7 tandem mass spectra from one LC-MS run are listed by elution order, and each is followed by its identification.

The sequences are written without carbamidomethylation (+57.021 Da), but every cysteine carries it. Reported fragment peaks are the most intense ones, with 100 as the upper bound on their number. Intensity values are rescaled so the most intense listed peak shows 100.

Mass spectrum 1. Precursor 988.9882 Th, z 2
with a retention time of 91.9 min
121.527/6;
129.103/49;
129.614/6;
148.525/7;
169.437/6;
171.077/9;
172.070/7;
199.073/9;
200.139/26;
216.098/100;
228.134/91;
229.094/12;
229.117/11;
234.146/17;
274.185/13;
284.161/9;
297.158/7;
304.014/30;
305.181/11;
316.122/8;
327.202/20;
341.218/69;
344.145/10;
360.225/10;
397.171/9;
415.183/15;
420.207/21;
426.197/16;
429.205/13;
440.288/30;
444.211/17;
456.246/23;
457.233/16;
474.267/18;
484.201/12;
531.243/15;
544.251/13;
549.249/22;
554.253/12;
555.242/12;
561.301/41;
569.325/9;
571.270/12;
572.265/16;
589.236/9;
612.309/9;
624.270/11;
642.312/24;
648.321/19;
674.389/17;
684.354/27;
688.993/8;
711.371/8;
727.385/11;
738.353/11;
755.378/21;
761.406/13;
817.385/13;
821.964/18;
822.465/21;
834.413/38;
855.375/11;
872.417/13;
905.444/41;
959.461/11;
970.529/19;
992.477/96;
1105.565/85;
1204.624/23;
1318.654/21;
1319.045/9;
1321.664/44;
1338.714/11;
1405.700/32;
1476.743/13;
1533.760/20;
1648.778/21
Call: TNIDGASNVISACLSNNVK, probability 99%
What each peak is: [(129.103, "y_1-H2O"), (199.073, "b_2-NH3"), (200.139, "internal-NI-CO"), (216.098, "b_2"), (228.134, "internal-NI"), (229.094, "internal-NN"), (229.117, "internal-ID"), (316.122, "internal-SNN"), (327.202, "internal-NVI"), (360.225, "y_3"), (426.197, "b_4-H2O"), (429.205, "internal-LSNN"), (444.211, "b_4"), (457.233, "y_4-NH3"), (474.267, "y_4"), (484.201, "b_5-NH3"), (554.253, "b_6-H2O"), (555.242, "b_6-NH3"), (561.301, "y_5"), (572.265, "b_6"), (674.389, "y_6"), (817.385, "y_7-NH3"), (834.413, "y_7"), (855.375, "b_9-NH3"), (872.417, "b_9"), (905.444, "y_8"), (992.477, "y_9"), (1105.565, "y_10"), (1204.624, "y_11"), (1318.654, "y_12"), (1405.700, "y_13"), (1476.743, "y_14"), (1533.760, "y_15"), (1648.778, "y_16")]

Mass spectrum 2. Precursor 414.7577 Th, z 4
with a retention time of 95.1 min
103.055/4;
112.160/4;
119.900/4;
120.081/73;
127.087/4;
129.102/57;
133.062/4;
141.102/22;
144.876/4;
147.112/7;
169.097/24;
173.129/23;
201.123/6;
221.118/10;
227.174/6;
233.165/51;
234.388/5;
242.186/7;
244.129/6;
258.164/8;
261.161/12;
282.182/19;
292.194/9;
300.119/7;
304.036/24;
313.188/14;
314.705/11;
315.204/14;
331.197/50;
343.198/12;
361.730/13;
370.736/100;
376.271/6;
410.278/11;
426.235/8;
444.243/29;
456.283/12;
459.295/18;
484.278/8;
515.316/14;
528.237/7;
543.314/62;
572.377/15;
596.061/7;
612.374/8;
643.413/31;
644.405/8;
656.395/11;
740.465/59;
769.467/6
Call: SIKDVILFPALKPSK, probability 99%
What each peak is: [(120.081, "immonium F"), (129.102, "y_1-H2O"), (141.102, "internal-PA-CO"), (147.112, "y_1"), (169.097, "internal-PA"), (173.129, "a_2"), (201.123, "b_2"), (227.174, "internal-IL"), (233.165, "internal-LF-CO"), (242.186, "internal-IK"), (244.129, "internal-KD"), (261.161, "internal-LF"), (282.182, "internal-PAL"), (313.188, "y_3-H2O"), (331.197, "y_3"), (343.198, "internal-KDV"), (361.730, "y_7-H2O++"), (370.736, "y_7++"), (410.278, "internal-PALK"), (426.235, "b_4-H2O"), (444.243, "b_4"), (456.283, "internal-IKDV"), (459.295, "y_4"), (515.316, "a_5"), (543.314, "b_5"), (572.377, "y_5"), (643.413, "y_6"), (656.395, "b_6"), (740.465, "y_7")]

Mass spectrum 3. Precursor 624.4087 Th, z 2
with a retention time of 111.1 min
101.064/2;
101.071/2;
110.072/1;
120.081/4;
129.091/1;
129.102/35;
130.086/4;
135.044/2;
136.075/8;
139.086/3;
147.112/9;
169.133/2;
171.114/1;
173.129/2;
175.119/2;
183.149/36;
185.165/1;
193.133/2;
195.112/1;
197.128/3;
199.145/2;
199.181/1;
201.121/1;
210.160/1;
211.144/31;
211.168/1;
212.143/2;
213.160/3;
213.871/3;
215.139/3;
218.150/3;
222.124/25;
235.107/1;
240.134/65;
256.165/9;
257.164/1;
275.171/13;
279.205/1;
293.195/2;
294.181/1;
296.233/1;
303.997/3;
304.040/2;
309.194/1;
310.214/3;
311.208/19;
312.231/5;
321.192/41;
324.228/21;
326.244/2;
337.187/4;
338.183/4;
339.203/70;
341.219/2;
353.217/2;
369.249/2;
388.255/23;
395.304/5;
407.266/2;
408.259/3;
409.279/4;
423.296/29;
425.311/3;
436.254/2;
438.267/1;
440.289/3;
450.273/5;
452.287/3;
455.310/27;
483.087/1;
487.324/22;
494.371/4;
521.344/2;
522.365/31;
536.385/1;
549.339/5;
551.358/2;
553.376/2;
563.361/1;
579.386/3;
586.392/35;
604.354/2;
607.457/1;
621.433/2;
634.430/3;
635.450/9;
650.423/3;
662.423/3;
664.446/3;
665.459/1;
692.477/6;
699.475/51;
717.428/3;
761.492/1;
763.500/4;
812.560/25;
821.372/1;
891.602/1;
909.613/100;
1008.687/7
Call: [Gln->pyro-Glu]-QKVPLIVVIGAK, probability 99%
What each peak is: [(101.071, "immonium Q"), (129.102, "y_1-H2O"), (130.086, "y_1-NH3"), (147.112, "y_1"), (169.133, "internal-VP-CO"), (171.114, "internal-IG"), (183.149, "internal-PL-CO"), (185.165, "internal-IV-CO"), (197.128, "internal-VP"), (199.145, "internal-VV"), (201.121, "y_2-NH3"), (211.144, "internal-PL"), (213.160, "internal-IV"), (218.150, "y_2"), (222.124, "b_2-H2O"), (240.134, "b_2"), (275.171, "y_3"), (310.214, "internal-VPL"), (311.208, "a_3"), (321.192, "b_3-H2O"), (324.228, "internal-PLI"), (326.244, "internal-LIV"), (339.203, "b_3"), (341.219, "internal-VIGA"), (369.249, "internal-VVIG"), (388.255, "y_4"), (408.259, "a_4"), (423.296, "internal-VPLI"), (425.311, "internal-LIVV"), (436.254, "b_4"), (455.310, "y_9++"), (487.324, "y_5"), (521.344, "a_5"), (522.365, "internal-PLIVV"), (549.339, "b_5"), (551.358, "b_11++"), (586.392, "y_6"), (634.430, "a_6"), (635.450, "internal-PLIVVI"), (662.423, "b_6"), (699.475, "y_7"), (761.492, "b_7"), (812.560, "y_8"), (909.613, "y_9"), (1008.687, "y_10")]

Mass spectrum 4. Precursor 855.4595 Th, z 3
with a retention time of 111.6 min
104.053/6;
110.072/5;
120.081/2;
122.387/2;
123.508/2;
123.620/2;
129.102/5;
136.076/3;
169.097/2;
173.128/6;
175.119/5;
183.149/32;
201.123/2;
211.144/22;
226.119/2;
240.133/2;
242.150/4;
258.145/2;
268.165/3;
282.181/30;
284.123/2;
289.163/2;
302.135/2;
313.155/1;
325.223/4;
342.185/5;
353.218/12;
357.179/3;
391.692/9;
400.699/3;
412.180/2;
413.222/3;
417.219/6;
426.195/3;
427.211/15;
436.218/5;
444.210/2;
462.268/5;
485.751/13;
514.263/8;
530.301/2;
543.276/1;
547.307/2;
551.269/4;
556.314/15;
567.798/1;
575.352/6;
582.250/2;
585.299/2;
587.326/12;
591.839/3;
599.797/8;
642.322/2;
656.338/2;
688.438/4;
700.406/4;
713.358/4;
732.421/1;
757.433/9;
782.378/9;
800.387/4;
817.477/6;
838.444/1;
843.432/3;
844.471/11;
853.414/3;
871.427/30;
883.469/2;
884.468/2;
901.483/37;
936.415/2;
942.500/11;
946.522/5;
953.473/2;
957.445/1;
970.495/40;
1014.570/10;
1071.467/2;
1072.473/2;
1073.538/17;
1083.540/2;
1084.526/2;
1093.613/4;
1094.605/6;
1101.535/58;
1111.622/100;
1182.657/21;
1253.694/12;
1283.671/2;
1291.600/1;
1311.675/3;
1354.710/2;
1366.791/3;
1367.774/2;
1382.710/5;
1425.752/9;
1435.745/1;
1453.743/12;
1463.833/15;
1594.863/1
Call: RLEDAGASAVMPLAAPIGSGLGIQNR, probability 99%
What each peak is: [(104.053, "immonium M"), (169.097, "internal-AP"), (175.119, "y_1"), (183.149, "internal-PL-CO"), (211.144, "internal-PL"), (240.133, "internal-AAP"), (242.150, "internal-IQ"), (258.145, "internal-SAV"), (268.165, "internal-PIG"), (282.181, "internal-PLA"), (289.163, "y_2"), (342.185, "internal-MPL"), (353.218, "internal-PLAA"), (357.179, "b_7++"), (391.692, "b_8-H2O++"), (400.699, "b_8++"), (413.222, "internal-MPLA"), (417.219, "y_3"), (427.211, "b_9-H2O++"), (436.218, "b_9++"), (485.751, "b_10++"), (514.263, "b_4"), (530.301, "y_4"), (547.307, "y_11-H2O++"), (551.269, "b_11++"), (556.314, "y_11++"), (585.299, "b_5"), (587.326, "y_5"), (591.839, "y_12++"), (599.797, "b_12++"), (642.322, "b_6"), (656.338, "b_13++"), (700.406, "y_6"), (713.358, "b_7"), (732.421, "y_15++"), (757.433, "y_7"), (782.378, "b_8-H2O"), (800.387, "b_8"), (843.432, "a_9"), (844.471, "y_8"), (853.414, "b_9-H2O"), (871.427, "b_9"), (883.469, "y_9-H2O"), (884.468, "y_9-NH3"), (901.483, "y_9"), (942.500, "a_10"), (953.473, "b_10-NH3"), (970.495, "b_10"), (1014.570, "y_10"), (1073.538, "a_11"), (1093.613, "y_11-H2O"), (1094.605, "y_11-NH3"), (1101.535, "b_11"), (1111.622, "y_11"), (1182.657, "y_12"), (1253.694, "y_13"), (1283.671, "a_13"), (1311.675, "b_13"), (1354.710, "a_14"), (1366.791, "y_14"), (1382.710, "b_14"), (1425.752, "a_15"), (1435.745, "b_15-H2O"), (1453.743, "b_15"), (1463.833, "y_15"), (1594.863, "y_16")]
Probable co-eluting peptide: SIEDHFDINYELEHQISGTDKEELLSSIR/4 at m/z 855.17, with b_2 201.123, y_4 462.268, y_5 575.352, b_5 582.250, y_6 688.438, y_7 817.477, y_8 946.522, b_9 1071.467

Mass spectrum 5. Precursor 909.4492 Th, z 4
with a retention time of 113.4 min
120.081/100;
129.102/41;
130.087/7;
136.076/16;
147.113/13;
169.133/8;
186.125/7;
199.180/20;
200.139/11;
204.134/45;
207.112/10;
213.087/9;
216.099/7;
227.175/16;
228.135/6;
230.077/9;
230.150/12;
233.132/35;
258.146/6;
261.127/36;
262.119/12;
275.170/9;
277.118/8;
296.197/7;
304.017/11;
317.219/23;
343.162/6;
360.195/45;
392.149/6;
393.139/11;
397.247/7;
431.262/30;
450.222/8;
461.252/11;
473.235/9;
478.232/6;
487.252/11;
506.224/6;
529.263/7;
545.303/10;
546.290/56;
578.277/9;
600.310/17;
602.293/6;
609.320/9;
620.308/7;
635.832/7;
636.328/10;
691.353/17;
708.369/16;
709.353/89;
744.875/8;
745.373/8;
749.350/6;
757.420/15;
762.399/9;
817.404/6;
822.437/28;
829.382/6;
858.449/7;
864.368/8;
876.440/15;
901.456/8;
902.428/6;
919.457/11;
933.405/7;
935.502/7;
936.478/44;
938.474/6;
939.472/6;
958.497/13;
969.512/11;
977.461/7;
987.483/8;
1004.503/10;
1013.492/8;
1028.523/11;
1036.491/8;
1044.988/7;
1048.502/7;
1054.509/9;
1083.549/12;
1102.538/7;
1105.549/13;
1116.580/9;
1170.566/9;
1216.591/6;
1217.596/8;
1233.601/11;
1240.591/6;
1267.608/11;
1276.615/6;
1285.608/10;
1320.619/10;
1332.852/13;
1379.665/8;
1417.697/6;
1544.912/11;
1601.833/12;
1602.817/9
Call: LLEWQNNYRDNVEQSQALLSQTQNALQDSTK, probability 90%
What each peak is: [(129.102, "y_1-H2O"), (130.087, "y_1-NH3"), (136.076, "immonium Y"), (147.113, "y_1"), (199.180, "a_2"), (227.175, "b_2"), (230.150, "y_2-H2O"), (343.162, "internal-NVE"), (450.222, "y_4"), (578.277, "y_5"), (691.353, "y_6"), (708.369, "y_13-H2O++"), (745.373, "y_7-NH3"), (762.399, "y_7"), (829.382, "b_13-NH3++"), (876.440, "y_8"), (987.483, "y_9-NH3"), (1004.503, "y_9"), (1044.988, "b_17++"), (1105.549, "y_10"), (1216.591, "y_11-NH3"), (1217.596, "b_9"), (1233.601, "y_11"), (1320.619, "y_12"), (1417.697, "y_25-NH3++")]

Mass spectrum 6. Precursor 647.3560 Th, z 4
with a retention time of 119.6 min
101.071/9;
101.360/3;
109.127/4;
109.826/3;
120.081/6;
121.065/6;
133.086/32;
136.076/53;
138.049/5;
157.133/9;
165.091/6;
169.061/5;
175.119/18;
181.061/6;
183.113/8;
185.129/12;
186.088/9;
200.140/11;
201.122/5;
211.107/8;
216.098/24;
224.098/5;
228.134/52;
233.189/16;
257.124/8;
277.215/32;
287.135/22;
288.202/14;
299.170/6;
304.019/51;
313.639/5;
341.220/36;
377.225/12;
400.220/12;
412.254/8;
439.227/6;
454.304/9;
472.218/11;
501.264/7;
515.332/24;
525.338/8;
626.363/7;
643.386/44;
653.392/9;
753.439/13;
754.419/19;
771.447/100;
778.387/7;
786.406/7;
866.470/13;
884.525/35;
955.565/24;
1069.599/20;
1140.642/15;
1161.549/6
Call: LNILAQSGSYALSQANAIQQNILR, probability 99%
What each peak is: [(101.071, "immonium Q"), (136.076, "immonium Y"), (157.133, "internal-LA-CO"), (175.119, "y_1"), (183.113, "internal-LS-H2O"), (185.129, "internal-LA"), (186.088, "internal-AN"), (200.140, "a_2"), (201.122, "internal-LS"), (211.107, "b_2-NH3"), (216.098, "internal-QS"), (228.134, "b_2"), (257.124, "internal-QQ"), (287.135, "internal-AQS"), (288.202, "y_2"), (299.170, "internal-NAI"), (341.220, "b_3"), (400.220, "internal-LAQS"), (412.254, "internal-NILA"), (454.304, "b_4"), (515.332, "y_4"), (525.338, "b_5"), (626.363, "y_5-NH3"), (643.386, "y_5"), (653.392, "b_6"), (754.419, "y_6-NH3"), (771.447, "y_6"), (866.470, "b_9-H2O"), (884.525, "y_7"), (955.565, "y_8"), (1069.599, "y_9"), (1140.642, "y_10")]

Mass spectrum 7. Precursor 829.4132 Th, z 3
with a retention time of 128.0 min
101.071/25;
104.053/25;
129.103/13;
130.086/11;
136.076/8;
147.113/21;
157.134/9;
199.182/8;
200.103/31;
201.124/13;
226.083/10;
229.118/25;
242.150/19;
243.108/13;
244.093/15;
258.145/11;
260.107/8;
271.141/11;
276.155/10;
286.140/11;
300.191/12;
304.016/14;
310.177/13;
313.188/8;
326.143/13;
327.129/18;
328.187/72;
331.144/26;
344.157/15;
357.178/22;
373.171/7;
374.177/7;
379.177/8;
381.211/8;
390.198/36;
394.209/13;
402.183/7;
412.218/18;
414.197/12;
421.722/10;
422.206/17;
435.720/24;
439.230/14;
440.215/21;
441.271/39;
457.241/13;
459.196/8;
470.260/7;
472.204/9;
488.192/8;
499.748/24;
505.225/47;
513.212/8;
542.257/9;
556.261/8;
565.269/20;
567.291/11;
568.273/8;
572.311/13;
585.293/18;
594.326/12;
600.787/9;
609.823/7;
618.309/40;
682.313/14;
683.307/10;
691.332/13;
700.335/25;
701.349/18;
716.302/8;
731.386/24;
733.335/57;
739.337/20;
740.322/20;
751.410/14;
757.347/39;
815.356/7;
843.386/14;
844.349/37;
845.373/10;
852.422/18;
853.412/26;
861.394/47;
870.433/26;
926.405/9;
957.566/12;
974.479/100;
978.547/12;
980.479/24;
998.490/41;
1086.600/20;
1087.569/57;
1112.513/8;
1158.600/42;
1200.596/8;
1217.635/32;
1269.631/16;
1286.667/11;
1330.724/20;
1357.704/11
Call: QNTIQDGIQMAQAILQDIDNEK, probability 99%
What each peak is: [(101.071, "a_1"), (104.053, "immonium M"), (129.103, "y_1-H2O"), (130.086, "y_1-NH3"), (147.113, "y_1"), (200.103, "internal-AQ"), (201.124, "internal-DI-CO"), (226.083, "b_2-NH3"), (229.118, "internal-DI"), (242.150, "internal-IQ"), (243.108, "b_2"), (244.093, "internal-QD"), (258.145, "y_2-H2O"), (260.107, "internal-QM"), (271.141, "internal-AQA"), (276.155, "y_2"), (286.140, "internal-DGI"), (313.188, "internal-QAI"), (326.143, "b_3-H2O"), (327.129, "b_3-NH3"), (331.144, "internal-QMA"), (344.157, "b_3"), (357.178, "internal-IQD"), (373.171, "y_3-NH3"), (390.198, "y_3"), (402.183, "internal-MAQA"), (414.197, "internal-IQDG"), (439.230, "b_4-H2O"), (440.215, "b_4-NH3"), (457.241, "b_4"), (470.260, "internal-ILQD"), (472.204, "internal-QDID"), (505.225, "y_4"), (567.291, "b_5-H2O"), (568.273, "b_5-NH3"), (618.309, "y_5"), (682.313, "b_6-H2O"), (733.335, "y_6"), (739.337, "b_7-H2O"), (740.322, "b_7-NH3"), (757.347, "b_7"), (843.386, "y_7-H2O"), (852.422, "b_8-H2O"), (853.412, "b_8-NH3"), (861.394, "y_7"), (870.433, "b_8"), (974.479, "y_8"), (980.479, "b_9-H2O"), (998.490, "b_9"), (1087.569, "y_9"), (1112.513, "b_10-NH3"), (1158.600, "y_10"), (1269.631, "y_11-NH3"), (1286.667, "y_11"), (1357.704, "y_12")]

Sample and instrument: Source species: Helicobacter cinaedi CCUG 18818 = ATCC BAA-847. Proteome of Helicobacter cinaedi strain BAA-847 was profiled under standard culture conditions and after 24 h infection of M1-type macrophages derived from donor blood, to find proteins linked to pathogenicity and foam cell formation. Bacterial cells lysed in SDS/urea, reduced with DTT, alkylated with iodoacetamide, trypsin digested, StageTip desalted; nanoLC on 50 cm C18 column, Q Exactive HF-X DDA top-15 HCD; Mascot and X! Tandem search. Conditions of this sample: strain: ATCC BAA-847. The proteins underwent trypsin digestion.